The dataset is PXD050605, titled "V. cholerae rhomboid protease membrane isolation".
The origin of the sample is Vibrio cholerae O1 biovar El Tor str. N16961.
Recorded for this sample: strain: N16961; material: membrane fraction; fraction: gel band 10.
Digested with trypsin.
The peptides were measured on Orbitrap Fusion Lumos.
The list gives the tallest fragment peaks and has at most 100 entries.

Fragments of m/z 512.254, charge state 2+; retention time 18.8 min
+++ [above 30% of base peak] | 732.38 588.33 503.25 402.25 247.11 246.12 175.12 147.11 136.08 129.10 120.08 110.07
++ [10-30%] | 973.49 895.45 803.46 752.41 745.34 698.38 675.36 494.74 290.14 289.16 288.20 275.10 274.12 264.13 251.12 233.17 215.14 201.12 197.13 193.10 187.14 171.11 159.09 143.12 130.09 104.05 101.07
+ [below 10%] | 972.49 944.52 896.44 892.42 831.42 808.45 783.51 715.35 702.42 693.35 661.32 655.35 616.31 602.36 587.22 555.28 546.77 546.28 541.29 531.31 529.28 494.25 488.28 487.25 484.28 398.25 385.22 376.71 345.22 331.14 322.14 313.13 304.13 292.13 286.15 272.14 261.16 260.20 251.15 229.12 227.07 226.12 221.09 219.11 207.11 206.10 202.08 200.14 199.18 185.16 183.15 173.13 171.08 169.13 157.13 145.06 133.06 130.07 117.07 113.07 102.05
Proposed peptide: QYGSWLNR (secure)
Modifications: none | Theoretical neutral mass: 1022.4934 Da | Backbone bonds with an ion: 7 of 7 | Protein: 6-phospho-beta-glucosidase (VC_1558, Q9KRS8) | Neutral mass: 1022.493 Da | Order taken from the database: none
Ion assignments: 101.07 a1, 136.08 Y immonium, 159.09 W immonium, 175.12 y1, 264.13 a2, 272.14 y2-17, 274.12 b2-18, 275.10 b2-17, 286.15 y4-17^2, 289.16 y2, 292.13 b2, 331.14 b3-18, 385.22 y3-17, 402.25 y3, 503.25 precursor-18^2, 588.33 y4, 675.36 y5, 715.35 y6-17, 732.38 y6, 895.45 y7